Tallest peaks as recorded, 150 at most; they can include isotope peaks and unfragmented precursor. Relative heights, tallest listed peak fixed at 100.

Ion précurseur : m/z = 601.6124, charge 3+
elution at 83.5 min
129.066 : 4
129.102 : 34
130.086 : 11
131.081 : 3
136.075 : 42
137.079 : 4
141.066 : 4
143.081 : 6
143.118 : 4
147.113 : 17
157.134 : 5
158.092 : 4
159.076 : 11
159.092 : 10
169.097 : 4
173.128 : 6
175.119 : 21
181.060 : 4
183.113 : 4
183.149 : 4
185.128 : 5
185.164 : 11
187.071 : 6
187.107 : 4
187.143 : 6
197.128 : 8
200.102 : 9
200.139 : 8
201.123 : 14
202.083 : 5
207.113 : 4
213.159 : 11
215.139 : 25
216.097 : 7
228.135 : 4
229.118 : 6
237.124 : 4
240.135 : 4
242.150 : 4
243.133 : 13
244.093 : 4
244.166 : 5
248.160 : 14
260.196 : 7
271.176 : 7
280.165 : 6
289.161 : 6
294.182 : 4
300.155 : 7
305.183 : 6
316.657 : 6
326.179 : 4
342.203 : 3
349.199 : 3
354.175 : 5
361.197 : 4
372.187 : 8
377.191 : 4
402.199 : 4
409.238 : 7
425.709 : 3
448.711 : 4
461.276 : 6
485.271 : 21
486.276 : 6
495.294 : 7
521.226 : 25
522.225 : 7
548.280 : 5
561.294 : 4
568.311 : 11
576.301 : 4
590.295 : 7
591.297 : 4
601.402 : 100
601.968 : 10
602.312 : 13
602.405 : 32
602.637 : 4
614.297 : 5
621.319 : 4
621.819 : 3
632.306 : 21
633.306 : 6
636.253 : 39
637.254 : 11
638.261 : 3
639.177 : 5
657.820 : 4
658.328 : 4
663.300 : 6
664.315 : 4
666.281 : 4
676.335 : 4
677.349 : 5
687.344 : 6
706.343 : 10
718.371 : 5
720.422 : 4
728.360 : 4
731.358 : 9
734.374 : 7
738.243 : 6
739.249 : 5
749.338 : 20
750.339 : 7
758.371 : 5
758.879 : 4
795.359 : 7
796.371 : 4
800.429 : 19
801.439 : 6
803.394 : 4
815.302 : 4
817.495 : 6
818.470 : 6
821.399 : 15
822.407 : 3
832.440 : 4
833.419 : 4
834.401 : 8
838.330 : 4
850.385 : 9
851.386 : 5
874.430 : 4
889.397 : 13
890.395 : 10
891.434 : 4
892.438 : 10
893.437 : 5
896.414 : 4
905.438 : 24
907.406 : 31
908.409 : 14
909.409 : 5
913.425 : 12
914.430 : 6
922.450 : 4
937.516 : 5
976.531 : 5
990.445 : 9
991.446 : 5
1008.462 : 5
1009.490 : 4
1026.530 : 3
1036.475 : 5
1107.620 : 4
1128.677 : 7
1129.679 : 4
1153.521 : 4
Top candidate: KGADIM(+15.99)YTGTLDC(+57.02)WR
ID confidence: 0.99
Modified residues: oxidation on M6 and carbamidomethylation on C13
Monoisotopic mass: 1801.8127 Da
Bonds covered: 11 of 14
Organism: Mus musculus
Neutral mass: 1801.815 Da
Stretches of unproven order: K1-D4
Interpreted peaks: immonium Y = 136.08, immonium Y isotope = 137.08, y(1)-NH3 = 158.09, immonium W = 159.09, b(2)-NH3 = 169.10, y(1) = 175.12, b(3)-NH3 = 240.14, int GAD = 244.09, int ADI = 300.16, b(6) 2+ = 316.66, b(4)-H2O = 354.18, y(2) = 361.20, b(4) = 372.19, b(8) 2+ = 448.71, b(5) = 485.27, b(5) isotope = 486.28, y(3) = 521.23, y(3) isotope = 522.23, b(6)-CH4SO = 568.31, b(6)-H2O = 614.30, b(6) = 632.31, b(6) isotope = 633.31, y(4) = 636.25, y(4) isotope = 637.25, y(4) 2nd isotope = 638.26, y(5) = 749.34, y(5) isotope = 750.34, y(6) = 850.39, y(6) isotope = 851.39, y(7)-H2O = 889.40, y(7)-H2O isotope = 890.40, b(8) = 896.41, y(7) = 907.41, y(7) isotope = 908.41, y(7) 2nd isotope = 909.41, y(8)-H2O = 990.45, y(8)-H2O isotope = 991.45, y(8) = 1008.46, b(10)-H2O = 1036.48

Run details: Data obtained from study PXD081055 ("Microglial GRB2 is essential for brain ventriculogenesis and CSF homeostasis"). The specimen is from Mus musculus. Recorded for this sample: material: whole brain; genotype: microglia-specific Grb2 knockout (Cx3cr1-Cre Grb2 fl/fl); health: hydrocephalus. Digestion was done with trypsin. The instrument in this experiment was Q Exactive Plus; ions were fragmented by HCD.